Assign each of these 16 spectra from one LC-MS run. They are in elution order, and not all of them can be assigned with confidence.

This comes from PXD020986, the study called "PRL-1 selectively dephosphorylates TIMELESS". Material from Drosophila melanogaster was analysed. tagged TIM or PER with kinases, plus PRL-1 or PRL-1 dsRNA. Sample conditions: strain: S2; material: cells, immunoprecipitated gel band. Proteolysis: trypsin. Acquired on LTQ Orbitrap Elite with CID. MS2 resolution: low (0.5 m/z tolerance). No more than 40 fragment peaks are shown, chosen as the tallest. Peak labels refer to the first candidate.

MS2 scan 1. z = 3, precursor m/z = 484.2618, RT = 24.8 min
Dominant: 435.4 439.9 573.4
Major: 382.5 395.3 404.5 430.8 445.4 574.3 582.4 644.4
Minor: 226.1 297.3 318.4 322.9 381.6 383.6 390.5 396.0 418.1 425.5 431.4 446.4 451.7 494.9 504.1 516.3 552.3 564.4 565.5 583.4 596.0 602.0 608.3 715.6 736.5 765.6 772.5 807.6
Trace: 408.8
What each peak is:
- 445.4: y4
- 516.3: y5
- 573.4: y6
- 644.4: y7
- 322.9: y7^2
- 715.6: y8
- 772.5: y9
- 435.4: y10^2
- 582.4: b6
- 736.5: b8
- 807.6: b9
- 404.5: b9^2
- 439.9: b10^2
- 504.1: b12^2
- 564.4: b6-18
- 395.3: b9-18^2
- 430.8: b10-18^2
- 574.3: y6+i
- 583.4: b6+i
Ranked matches: {"LGRPGTPGAAGAP[Oxidation]GQK": "outside chance"}

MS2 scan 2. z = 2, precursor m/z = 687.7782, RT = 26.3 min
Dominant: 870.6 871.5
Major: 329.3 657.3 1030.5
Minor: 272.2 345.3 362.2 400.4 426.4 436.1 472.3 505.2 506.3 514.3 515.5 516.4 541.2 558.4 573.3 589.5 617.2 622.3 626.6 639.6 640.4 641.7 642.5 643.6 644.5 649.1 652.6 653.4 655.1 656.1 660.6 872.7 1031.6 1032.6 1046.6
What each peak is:
- 272.2: y2
- 329.3: y3
- 400.4: y4
- 514.3: y5
- 870.6: y8
- 436.1: y8^2
- 1030.5: y9
- 573.3: y10^2
- 345.3: b3
- 505.2: b4
- 1046.6: b9
- 506.3: b4+i
- 871.5: y8+i
- 1031.6: y9+i
Ranked matches: {"[Carbamidomethyl]-GDDC[Carbamidomethyl]PVC[Carbamidomethyl]NAGPR": "uncertain", "GD[Carbamidomethyl]DC[Carbamidomethyl]PVC[Carbamidomethyl]NAGPR": "outside chance"}
The doubt is over which residue is modified.

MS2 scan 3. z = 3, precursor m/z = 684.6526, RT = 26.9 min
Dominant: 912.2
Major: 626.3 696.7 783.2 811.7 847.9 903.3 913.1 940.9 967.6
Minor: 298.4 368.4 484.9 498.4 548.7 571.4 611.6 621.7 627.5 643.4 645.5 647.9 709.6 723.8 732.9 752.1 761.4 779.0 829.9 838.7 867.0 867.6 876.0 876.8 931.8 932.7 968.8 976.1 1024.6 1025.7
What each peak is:
- 498.4: y4
- 626.3: y5
- 1024.6: y8
- 647.9: y11^2
- 696.7: y12^2
- 761.4: y13^2
- 811.7: y14^2
- 876.0: y15^2
- 940.9: y16^2
- 976.1: y17^2
- 752.1: y13-18^2
- 643.4: b6-18
Ranked matches: {"TAEETEPAAKPED[Carbamidomethyl]QPPER": "outside chance", "TAEETEPAAK[Carbamidomethyl]PEDQPPER": "outside chance", "TAEETEPAAKPE[Carbamidomethyl]DQPPER": "outside chance"}
The doubt is over which residue is modified.

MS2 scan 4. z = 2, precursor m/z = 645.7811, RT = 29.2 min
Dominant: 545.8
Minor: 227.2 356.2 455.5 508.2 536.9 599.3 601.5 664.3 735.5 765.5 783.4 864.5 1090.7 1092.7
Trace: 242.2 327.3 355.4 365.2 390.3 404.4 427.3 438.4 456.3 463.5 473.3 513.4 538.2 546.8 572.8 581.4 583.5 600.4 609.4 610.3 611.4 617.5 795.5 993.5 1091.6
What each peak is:
- 508.2: y4
- 664.3: y5
- 735.5: y6
- 864.5: y7
- 993.5: y8
- 1090.7: y9
- 545.8: y9^2
- 427.3: b4
- 783.4: b7
- 536.9: y9-18^2
- 609.4: b6-18
- 765.5: b7-18
- 1092.7: b10-17
- 599.3: a6
Ranked matches: {"EAPEEARPDNY": "secure"}
Modifications: none
Matched intensity: 72%
Species: Drosophila melanogaster

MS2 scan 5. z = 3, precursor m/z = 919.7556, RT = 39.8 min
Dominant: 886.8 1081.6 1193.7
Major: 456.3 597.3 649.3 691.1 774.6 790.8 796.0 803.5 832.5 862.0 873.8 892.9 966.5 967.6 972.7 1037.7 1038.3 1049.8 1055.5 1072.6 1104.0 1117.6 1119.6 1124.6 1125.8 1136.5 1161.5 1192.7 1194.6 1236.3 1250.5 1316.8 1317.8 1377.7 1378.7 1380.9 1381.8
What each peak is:
- 967.6: y9
- 1380.9: y13
- 691.1: y13^2
- 1037.7: y21^2
- 1124.6: y23^2
- 972.7: b11
- 1192.7: b13
- 1377.7: b15
- 1119.6: b24^2
- 774.6: y15-18^2
- 1117.6: b12-18
- 796.0: b25^3 or y24^3
- 1378.7: b15+i
- 1381.8: y13+i
Ranked matches: {"[Formyl]-LSGSHSSGSSGYGGKPSTQASSSDM[Oxidation]IIK": "outside chance", "LSGS[Formyl]HSSGSSGYGGKPSTQASSSDM[Oxidation]IIK": "outside chance", "LS[Formyl]GSHSSGSSGYGGKPSTQASSSDM[Oxidation]IIK": "outside chance"}
The doubt is over which residue is modified.

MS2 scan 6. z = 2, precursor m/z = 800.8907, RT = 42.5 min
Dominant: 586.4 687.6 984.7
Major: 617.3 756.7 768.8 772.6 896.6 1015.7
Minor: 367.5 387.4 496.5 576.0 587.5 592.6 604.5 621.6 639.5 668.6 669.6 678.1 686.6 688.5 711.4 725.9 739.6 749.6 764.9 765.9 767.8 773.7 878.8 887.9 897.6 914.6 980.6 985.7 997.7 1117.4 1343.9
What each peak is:
- 586.4: y6
- 687.6: y7
- 887.9: y9
- 984.7: y10
- 1343.9: y13
- 387.4: b3
- 617.3: b5
- 914.6: b8
- 1015.7: b9
- 896.6: b8-18
- 997.7: b9-18
- 686.6: a6
- 587.5: y6+i
- 688.5: y7+i
- 897.6: b8-18+i
- 985.7: y10+i
Ranked matches: {"[Carbamidomethyl]-SIEDDPSITPGSVAR": "outside chance", "SIE[Carbamidomethyl]DDPSITPGSVAR": "outside chance"}
The doubt is over which residue is modified.

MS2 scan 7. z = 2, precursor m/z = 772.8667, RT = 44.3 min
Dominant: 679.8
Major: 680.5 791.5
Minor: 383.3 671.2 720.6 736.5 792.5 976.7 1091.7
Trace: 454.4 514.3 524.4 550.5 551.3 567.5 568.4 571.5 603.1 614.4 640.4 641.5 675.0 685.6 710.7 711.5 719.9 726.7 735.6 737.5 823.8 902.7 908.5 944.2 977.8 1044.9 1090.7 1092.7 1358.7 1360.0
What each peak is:
- 791.5: y7
- 976.7: y9
- 1091.7: y10
- 679.8: y13^2
- 671.2: y13-18^2
- 735.6: y14-18^2
- 736.5: b8-18
- 726.7: a8
- 792.5: y7+i
- 977.8: y9+i
- 1092.7: y10+i
Ranked matches: {"GEPGLN[Deamidated]GQPGLEGYR": "favoured", "GEPGLNGQ[Deamidated]PGLEGYR": "outside chance"}
The doubt is over which residue is modified.

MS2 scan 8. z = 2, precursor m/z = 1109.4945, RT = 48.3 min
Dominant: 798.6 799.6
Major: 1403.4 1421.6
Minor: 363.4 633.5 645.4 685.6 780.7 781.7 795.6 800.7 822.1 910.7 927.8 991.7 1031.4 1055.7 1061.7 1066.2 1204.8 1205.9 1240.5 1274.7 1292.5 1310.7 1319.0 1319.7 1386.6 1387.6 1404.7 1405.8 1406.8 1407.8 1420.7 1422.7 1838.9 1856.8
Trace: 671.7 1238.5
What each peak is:
- 798.6: y7
- 1405.8: y13
- 1292.5: b12
- 1420.7: b13
- 1856.8: b17
- 780.7: y7-18
- 781.7: y7-17
- 795.6: b7-18
- 1055.7: b10-17
- 1274.7: b12-18
- 1838.9: b17-18
- 799.6: y7+i
Ranked matches: {"GYQTSFESN[Deamidated]GGYQPPLETNK": "outside chance", "GYQTSFESNGGYQ[Deamidated]PPLETNK": "outside chance", "GYQ[Deamidated]TSFESNGGYQPPLETNK": "outside chance"}
The doubt is over which residue is modified.

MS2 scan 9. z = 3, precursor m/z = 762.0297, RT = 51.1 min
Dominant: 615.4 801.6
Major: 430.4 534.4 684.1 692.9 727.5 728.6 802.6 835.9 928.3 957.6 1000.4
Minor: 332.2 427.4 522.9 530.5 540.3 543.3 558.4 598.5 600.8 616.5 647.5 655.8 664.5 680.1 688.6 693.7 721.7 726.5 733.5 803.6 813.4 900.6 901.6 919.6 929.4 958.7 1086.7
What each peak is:
- 430.4: y4
- 558.4: y5
- 615.4: y6
- 801.6: y7
- 900.6: y8
- 957.6: y9
- 1000.4: y19^2
- 1086.7: b11
- 664.5: b13^2
- 835.9: b16^2
- 928.3: b18^2
- 733.5: b15-18^2
- 616.5: y6+i
- 802.6: y7+i
- 958.7: y9+i
Ranked matches: {"DGIN[Deamidated]GEKGEQGLQGVWGQPGEK": "favoured"}

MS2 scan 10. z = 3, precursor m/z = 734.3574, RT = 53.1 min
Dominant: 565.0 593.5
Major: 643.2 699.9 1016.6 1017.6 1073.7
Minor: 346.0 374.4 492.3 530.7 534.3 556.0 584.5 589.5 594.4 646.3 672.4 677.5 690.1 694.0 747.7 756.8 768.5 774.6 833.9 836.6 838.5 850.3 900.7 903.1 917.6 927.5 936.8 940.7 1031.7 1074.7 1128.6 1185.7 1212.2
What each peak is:
- 492.3: y4
- 589.5: y5
- 646.3: y6
- 774.6: y7
- 1031.7: y10
- 1128.6: y11
- 565.0: y11^2
- 1185.7: y12
- 593.5: y12^2
- 643.2: y13^2
- 756.8: y15^2
- 917.6: b9
- 1073.7: b11
- 940.7: b20^2
- 556.0: y11-18^2
- 584.5: y12-18^2
- 747.7: y15-18^2
- 672.4: b7-18
- 903.1: b19-18^2
- 1074.7: b11+i
Ranked matches: {"GLP[Oxidation]GEGYNIVGPP[Oxidation]GSQGPP[Oxidation]GFR": "outside chance"}

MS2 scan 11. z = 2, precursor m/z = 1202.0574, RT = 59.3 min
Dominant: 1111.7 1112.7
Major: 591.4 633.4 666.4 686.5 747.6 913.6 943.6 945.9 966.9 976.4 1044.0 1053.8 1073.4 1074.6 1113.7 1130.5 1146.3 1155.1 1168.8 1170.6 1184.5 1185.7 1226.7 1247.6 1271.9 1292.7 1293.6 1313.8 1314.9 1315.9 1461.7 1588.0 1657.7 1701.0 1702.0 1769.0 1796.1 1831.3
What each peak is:
- 591.4: y5
- 747.6: y7
- 943.6: y9
- 1111.7: y11
- 1226.7: y12
- 1313.8: y13
- 1701.0: y16
- 1292.7: b12
- 686.5: b7-17
- 1314.9: y13+i
Ranked matches: {"SN[Deamidated]STLAQNSWSDPAPVGVSWGNK": "uncertain", "SNSTLAQN[Deamidated]SWSDPAPVGVSWGNK": "outside chance", "SNSTLAQ[Deamidated]NSWSDPAPVGVSWGNK": "outside chance"}
The doubt is over which residue is modified.
Species: Drosophila melanogaster

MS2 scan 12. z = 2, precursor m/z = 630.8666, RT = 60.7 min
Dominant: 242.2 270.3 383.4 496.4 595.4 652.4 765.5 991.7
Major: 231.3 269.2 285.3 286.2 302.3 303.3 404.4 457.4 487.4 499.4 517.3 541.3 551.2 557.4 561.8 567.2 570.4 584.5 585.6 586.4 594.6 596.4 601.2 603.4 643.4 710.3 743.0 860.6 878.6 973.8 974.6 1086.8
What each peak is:
- 303.3: y2
- 404.4: y3
- 551.2: y4
- 652.4: y5
- 765.5: y6
- 878.6: y7
- 991.7: y8
- 270.3: b2
- 383.4: b3
- 1086.8: b9
- 285.3: y2-18
- 487.4: y8-18^2
- 242.2: a2
- 496.4: b4 or y8^2
Ranked matches: {"[Carbamidomethyl]-VLLLLTM[Oxidation]TQR": "favoured"}

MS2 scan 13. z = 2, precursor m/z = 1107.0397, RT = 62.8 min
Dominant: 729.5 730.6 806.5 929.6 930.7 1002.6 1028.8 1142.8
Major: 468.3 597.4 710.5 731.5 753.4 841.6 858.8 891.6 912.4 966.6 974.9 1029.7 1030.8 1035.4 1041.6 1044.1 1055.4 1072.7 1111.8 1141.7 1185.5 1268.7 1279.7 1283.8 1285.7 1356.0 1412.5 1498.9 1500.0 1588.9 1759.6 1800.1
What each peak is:
- 729.5: y6
- 858.8: y7
- 929.6: y8
- 1028.8: y9
- 1141.7: y10
- 1283.8: y12
- 1498.9: y15
- 1072.7: b14
- 1356.0: b17
- 841.6: b11-18
- 912.4: b12-18 or y8-17
- 1029.7: y9+i
- 1500.0: y15+i
Ranked matches: {"NAASAGN[Deamidated]GAGSAAALVAEPEGIWK": "favoured", "N[Deamidated]AASAGNGAGSAAALVAEPEGIWK": "outside chance"}
The doubt is over which residue is modified.

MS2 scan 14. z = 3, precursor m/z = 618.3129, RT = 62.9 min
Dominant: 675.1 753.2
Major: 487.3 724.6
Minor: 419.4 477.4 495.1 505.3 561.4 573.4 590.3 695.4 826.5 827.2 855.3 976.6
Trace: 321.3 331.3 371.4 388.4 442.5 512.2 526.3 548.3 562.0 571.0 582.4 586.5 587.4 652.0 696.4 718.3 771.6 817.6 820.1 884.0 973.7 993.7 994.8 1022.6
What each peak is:
- 419.4: y3
- 548.3: y4
- 1022.6: y8
- 675.1: y11^2
- 724.6: y12^2
- 753.2: y13^2
- 505.3: b6
- 487.3: b6-18
- 826.5: y6 or y14^2
Ranked matches: {"SGGFGVIGRPVS[Formyl]YEPFR": "uncertain"}

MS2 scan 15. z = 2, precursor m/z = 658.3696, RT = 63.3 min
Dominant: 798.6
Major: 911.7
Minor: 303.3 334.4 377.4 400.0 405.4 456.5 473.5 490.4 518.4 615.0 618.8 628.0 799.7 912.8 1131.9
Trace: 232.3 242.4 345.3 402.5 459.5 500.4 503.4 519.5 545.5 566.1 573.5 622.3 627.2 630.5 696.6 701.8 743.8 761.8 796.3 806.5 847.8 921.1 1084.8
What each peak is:
- 232.3: y2
- 345.3: y3
- 573.5: y5
- 798.6: y7
- 400.0: y7^2
- 911.7: y8
- 456.5: y8^2
- 1131.9: y10
- 242.4: b3
- 405.4: b4
- 518.4: b5
- 1084.8: b10
- 500.4: b5-18
- 377.4: a4
- 490.4: a5
- 519.5: b5+i
- 799.7: y7+i
- 912.8: y8+i
Ranked matches: {"ALGYLPQDLIGR": "secure"}
Modifications: none
Matched intensity: 73%
Species: Drosophila melanogaster

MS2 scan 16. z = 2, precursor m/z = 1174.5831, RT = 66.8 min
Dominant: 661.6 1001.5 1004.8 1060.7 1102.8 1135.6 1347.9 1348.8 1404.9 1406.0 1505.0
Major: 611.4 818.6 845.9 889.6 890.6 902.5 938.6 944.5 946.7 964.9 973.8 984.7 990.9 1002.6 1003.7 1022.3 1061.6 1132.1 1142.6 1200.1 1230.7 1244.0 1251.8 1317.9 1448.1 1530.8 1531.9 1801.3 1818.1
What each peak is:
- 818.6: y7
- 889.6: y8
- 1003.7: y9
- 1102.8: y10
- 1347.9: y13
- 944.5: y18^2
- 902.5: b8
- 1001.5: b9
- 1530.8: b15
- 973.8: a9
- 1002.6: b9+i
- 1531.9: b15+i
Ranked matches: {"[Carbamidomethyl]-STSQQQQGVSSAVNATIDQLTK": "outside chance"}